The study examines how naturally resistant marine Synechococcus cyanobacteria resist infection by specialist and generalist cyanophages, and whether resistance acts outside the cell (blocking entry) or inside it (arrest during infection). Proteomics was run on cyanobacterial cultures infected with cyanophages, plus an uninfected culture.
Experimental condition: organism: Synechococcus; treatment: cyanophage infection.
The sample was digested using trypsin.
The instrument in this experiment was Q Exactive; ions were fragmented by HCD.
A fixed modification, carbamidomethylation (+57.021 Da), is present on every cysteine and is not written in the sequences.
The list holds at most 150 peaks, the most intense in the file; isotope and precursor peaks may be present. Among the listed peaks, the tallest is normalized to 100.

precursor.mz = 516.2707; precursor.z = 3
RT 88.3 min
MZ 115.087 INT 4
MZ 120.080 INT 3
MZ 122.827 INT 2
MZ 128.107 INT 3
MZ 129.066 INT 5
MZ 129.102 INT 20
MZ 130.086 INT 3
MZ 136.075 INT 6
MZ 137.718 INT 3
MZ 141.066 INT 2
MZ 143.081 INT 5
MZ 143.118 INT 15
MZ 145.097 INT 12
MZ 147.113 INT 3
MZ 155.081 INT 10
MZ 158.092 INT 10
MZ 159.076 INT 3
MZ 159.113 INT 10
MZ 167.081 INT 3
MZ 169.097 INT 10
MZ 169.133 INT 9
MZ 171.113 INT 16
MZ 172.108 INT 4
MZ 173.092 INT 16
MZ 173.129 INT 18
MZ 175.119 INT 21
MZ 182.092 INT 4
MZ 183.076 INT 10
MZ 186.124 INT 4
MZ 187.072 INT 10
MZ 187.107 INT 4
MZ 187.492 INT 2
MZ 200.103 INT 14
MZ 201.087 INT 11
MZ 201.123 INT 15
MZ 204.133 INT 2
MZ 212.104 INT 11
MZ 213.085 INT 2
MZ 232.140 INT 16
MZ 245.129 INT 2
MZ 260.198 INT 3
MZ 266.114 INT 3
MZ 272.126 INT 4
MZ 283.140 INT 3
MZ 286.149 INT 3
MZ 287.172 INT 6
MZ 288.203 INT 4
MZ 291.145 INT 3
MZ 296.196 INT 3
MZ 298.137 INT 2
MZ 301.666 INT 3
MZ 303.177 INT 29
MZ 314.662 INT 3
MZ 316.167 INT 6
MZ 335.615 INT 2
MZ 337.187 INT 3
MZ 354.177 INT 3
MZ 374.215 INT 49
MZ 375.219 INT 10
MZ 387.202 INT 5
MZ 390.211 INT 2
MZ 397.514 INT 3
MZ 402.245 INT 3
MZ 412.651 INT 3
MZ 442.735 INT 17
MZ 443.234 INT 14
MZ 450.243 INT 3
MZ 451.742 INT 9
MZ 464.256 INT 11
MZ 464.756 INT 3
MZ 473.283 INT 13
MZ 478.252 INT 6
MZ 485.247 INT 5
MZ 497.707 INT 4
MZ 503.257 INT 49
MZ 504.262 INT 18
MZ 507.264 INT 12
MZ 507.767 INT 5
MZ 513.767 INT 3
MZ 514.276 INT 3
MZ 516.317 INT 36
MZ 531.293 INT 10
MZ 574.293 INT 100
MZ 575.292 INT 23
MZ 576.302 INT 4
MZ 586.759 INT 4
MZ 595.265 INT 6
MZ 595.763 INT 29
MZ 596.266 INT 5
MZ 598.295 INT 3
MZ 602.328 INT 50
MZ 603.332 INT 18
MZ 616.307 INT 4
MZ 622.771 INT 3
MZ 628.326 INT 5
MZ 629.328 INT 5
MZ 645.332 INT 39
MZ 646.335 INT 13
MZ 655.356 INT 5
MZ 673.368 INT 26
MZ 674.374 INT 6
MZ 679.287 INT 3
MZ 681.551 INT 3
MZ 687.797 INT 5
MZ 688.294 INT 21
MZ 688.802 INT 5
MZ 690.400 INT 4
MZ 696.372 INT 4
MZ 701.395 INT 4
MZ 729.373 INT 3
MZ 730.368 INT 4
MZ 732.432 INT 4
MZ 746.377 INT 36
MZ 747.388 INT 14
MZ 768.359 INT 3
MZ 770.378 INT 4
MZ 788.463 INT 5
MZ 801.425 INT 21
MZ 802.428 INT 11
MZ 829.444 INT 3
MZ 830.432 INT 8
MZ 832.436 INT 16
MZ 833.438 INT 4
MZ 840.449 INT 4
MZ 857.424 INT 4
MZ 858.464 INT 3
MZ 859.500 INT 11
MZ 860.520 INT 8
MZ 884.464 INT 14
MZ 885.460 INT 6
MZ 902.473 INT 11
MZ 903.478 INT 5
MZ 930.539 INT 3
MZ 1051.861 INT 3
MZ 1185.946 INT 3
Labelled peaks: none made
First choice: no confident match